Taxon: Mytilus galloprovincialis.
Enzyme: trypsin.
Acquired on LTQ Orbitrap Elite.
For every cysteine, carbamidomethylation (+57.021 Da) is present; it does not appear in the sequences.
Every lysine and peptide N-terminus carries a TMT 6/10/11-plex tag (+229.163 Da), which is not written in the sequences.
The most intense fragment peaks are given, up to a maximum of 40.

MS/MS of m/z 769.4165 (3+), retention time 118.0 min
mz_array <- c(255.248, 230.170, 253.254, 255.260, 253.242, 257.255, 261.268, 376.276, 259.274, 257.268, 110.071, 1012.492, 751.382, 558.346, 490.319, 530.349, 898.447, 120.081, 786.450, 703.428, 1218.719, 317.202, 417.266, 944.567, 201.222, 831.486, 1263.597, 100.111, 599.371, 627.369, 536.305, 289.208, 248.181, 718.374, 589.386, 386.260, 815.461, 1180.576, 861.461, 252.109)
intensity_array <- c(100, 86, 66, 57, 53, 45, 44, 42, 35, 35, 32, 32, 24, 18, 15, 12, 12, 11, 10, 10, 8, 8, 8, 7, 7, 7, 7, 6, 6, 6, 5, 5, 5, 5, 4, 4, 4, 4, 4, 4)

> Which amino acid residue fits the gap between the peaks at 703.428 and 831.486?
The step is 128.058; glutamine (Q) has residue mass 128.059 and matches it.

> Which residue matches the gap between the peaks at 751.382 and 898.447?
Here the gap is 147.065, a match for phenylalanine (F) with its residue mass of 147.068.

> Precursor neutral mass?
Multiplying (m/z − 1.00728) by 3 gives a neutral mass of 2305.228 Da.

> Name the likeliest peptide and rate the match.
{"FTTGDFNHNVLQNVNK": "99%"}

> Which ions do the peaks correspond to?
110.071 immonium H
120.081 immonium F
230.170 whole tag
376.276 y1+
490.319 y2+
589.386 y3+
703.428 y4+
751.382 b5+
831.486 y5+
898.447 b6+
944.567 y6+
1012.492 b7+
1263.597 b9+

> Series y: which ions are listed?
y1, y2, y3, y4, y5 and y6.

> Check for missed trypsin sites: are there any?
No.